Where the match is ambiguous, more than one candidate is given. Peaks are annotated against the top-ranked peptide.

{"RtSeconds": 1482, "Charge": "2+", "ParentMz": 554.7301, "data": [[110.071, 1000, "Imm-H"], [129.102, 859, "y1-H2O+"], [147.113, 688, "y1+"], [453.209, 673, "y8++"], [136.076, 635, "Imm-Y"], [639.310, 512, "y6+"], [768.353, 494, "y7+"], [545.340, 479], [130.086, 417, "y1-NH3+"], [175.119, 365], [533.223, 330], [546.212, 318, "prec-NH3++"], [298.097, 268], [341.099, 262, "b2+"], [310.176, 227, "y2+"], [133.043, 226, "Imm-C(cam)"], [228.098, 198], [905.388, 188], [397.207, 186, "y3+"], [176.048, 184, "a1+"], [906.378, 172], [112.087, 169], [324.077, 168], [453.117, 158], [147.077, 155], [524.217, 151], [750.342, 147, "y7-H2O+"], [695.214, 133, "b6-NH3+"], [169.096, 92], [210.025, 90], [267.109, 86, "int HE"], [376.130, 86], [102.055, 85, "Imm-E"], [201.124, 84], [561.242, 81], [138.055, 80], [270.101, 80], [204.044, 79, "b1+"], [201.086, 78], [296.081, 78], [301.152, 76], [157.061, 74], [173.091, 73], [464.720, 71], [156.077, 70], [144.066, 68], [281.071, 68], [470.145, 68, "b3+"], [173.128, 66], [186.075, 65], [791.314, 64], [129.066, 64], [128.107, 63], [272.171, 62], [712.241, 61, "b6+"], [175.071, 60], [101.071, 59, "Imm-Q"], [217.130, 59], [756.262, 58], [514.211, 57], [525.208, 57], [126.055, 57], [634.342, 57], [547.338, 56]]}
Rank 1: [Carbamyl]-C[Carbamidomethyl]HEGGQSYK (99%)
Mods: carbamylation on the N-terminus and carbamidomethylation on C1 | Formula: C44H65N15O17S | Error: +4.8 ppm | Cleavages seen: 6 of 8 | From protein: Fibronectin (FN1, P02751) | Precursor neutral mass: 1107.446 Da

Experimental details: This sample is of Homo sapiens origin. Digestion of the proteins employed trypsin. Fragmentation used: HCD.